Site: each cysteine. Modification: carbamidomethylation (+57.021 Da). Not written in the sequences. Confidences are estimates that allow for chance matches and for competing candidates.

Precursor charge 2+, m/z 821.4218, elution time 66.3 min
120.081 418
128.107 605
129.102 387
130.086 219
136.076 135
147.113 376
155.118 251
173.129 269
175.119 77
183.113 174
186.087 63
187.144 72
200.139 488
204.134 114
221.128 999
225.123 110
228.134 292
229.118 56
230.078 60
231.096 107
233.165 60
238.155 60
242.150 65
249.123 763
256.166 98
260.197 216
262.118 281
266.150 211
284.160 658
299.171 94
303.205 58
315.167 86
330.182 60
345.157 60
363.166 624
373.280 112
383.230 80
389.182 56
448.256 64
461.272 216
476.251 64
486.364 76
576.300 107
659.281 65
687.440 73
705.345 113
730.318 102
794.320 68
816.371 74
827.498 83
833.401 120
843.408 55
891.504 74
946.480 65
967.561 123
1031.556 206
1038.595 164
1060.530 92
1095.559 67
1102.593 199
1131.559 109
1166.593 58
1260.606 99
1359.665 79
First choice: TFNIAGM(+15.99)GM(+15.99)SNIIIK
Match probability: 0.99
PTMs: oxidation on M7 and oxidation on M9 | Chemical formula: C71H120N18O22S2 | Monoisotopic mass: 1640.8266 Da | Error: +1.5 ppm | Matched intensity: 47% | Cleavages seen: 10 of 14 | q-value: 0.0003 | Organism: Treponema denticola | Order not shown by the fragments: T1-F2, G6-M7, G8-M9, S10-N11
Annotation: 120.081: imm(F) | 129.102: y1-18 | 130.086: y1-17 | 147.113: y1 | 221.128: a2 | 242.150: internal-IAG | 249.123: b2 | 260.197: y2 | 299.171: internal-NIA | 315.167: internal-SNI | 345.157: b3-18 | 363.166: b3 | 373.280: y3 | 448.256: a4 | 476.251: b4 | 486.364: y4 | 687.440: y6 | 827.498: y8-64 | 891.504: y8 | 1031.556: y10-64 | 1095.559: y10 | 1102.593: y11-64 | 1166.593: y11

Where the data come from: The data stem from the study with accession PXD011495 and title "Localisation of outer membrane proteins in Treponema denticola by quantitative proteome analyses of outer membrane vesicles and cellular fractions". The sample derives from Treponema denticola ATCC 35405. The digestion used trypsin. Tandem mass spectra were obtained on Q Exactive.